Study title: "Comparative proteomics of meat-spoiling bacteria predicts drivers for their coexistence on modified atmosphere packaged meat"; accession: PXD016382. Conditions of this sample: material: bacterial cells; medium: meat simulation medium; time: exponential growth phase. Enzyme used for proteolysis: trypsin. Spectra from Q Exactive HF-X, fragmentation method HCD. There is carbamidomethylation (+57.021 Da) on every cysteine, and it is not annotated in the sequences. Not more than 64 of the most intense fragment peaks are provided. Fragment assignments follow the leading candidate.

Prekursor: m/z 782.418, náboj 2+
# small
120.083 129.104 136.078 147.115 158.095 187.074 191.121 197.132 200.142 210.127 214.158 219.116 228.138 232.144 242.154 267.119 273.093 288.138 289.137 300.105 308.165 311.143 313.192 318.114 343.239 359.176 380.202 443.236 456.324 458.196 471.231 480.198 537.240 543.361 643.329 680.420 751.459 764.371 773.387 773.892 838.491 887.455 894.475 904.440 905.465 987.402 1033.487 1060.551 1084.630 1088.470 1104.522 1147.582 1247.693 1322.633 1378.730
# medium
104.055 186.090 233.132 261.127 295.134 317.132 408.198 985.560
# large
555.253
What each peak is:
147.115 → y1 +K
343.239 → y3 +PV
456.324 → y4 +L
543.361 → y5 +S
680.420 → y6 +H
751.459 → y7 +A
838.491 → y8 +S
985.560 → y9 +F
1084.630 → y10 +V
1247.693 → y11 +Y
1378.730 → y12 +M
186.090 → b2 +NA
317.132 → b3 +M
480.198 → b4 +Y
129.104 → y1-H2O
300.105 → b3-NH3
158.095 → a2
289.137 → a3
104.055 → imm. M
120.083 → imm. F
136.078 → imm. Y
Candidates:
* NAMYVFSAHSLPVK | near certain, 99%
Elemental formula: C72H110N18O19S; Share of listed intensity explained: 37%; Organism: Brochothrix thermosphacta; Neutral mass: 1562.821 Da